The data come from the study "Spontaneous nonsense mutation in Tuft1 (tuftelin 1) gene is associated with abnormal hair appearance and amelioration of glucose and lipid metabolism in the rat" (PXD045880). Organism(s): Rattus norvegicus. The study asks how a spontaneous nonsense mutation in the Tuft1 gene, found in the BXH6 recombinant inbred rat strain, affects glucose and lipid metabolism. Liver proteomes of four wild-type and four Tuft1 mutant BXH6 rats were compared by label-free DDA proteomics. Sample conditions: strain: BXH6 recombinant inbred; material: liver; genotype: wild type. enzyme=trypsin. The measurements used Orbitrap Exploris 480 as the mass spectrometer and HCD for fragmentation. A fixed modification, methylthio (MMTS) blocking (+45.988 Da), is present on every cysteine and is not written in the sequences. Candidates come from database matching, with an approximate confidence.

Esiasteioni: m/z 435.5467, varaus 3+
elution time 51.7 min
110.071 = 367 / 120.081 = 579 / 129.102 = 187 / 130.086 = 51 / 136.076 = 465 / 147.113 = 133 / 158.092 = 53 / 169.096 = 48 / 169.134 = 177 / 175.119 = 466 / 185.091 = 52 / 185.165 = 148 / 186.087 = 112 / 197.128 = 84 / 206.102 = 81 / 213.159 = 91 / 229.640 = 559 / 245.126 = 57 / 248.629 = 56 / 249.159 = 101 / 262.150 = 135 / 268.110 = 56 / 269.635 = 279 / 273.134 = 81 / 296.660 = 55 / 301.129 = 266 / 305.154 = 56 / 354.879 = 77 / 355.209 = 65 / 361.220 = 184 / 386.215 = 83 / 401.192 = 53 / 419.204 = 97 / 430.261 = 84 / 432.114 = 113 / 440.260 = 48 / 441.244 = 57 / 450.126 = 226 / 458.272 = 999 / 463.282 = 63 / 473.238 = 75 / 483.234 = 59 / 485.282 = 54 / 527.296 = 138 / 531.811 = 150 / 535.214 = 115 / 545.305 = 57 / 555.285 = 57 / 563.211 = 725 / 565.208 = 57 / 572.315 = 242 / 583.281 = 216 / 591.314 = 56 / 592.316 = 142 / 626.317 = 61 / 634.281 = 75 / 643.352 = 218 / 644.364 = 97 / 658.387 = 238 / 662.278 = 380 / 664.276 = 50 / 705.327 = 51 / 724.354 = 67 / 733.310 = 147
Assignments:
110.071: immonium H
136.076: immonium Y
158.092: y1-NH3
169.134: PV-CO internal
175.119: y1
185.165: IV-CO internal
186.087: AN internal
197.128: PV internal
213.159: IV internal
229.640: y4++
245.126: y2-NH3
262.150: y2
273.134: a2
301.129: b2
361.220: y3
432.114: b3-H2O
440.260: y4-H2O
441.244: y4-NH3
450.126: b3
458.272: y4
535.214: a4
555.285: y5-NH3
563.211: b4
572.315: y5
634.281: a5
643.352: y6
662.278: b5
733.310: b6
Suggested sequence: HYCIVANPVSR, 0.99
Calculated mass: 1303.6165 Da; Error: +1.3 ppm; Bonds covered: 9 of 10; Taxon: Rattus norvegicus; Order taken from the database: H1-Y2